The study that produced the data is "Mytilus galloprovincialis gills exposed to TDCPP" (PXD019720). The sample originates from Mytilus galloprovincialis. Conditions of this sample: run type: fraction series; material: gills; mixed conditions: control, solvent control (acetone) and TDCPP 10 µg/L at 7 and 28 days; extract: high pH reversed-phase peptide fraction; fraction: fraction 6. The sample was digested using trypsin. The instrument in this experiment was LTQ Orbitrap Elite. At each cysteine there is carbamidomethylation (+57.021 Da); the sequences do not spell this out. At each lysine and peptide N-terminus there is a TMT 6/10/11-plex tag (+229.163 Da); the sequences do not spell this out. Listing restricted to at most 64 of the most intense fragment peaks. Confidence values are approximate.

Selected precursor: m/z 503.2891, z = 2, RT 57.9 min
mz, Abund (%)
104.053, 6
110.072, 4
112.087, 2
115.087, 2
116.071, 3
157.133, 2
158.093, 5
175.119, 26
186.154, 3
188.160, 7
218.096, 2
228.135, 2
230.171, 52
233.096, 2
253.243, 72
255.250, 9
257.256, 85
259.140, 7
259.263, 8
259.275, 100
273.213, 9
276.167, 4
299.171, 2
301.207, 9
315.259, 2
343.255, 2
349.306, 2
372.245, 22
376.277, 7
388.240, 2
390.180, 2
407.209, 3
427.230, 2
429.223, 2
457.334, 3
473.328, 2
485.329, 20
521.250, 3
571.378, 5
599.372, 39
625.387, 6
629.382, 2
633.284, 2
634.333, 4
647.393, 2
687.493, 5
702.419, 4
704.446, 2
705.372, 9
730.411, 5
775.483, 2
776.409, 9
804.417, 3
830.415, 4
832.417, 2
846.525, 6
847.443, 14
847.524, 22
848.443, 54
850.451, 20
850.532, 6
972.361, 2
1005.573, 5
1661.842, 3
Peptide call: AAINMTR
Probability: 99%
Mods: only the fixed ones
Calculated mass: 1004.5640 Da
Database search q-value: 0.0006
Precursor neutral mass: 1004.564 Da
Residues whose order the peaks leave open: none
Fragment assignments:
104.053 imm(M)
112.087 imm(R-NH3)
158.093 y1-NH3
175.119 y1
230.171 cleaved tag
259.140 y2-NH3
273.213 a1
276.167 y2
299.171 int(AIN)
301.207 b1
372.245 b2
390.180 y3-NH3
407.209 y3
457.334 a3
485.329 b3
521.250 y4
571.378 a4
599.372 b4
634.333 y5
702.419 a5
705.372 y6
730.411 b5
1005.573 precursor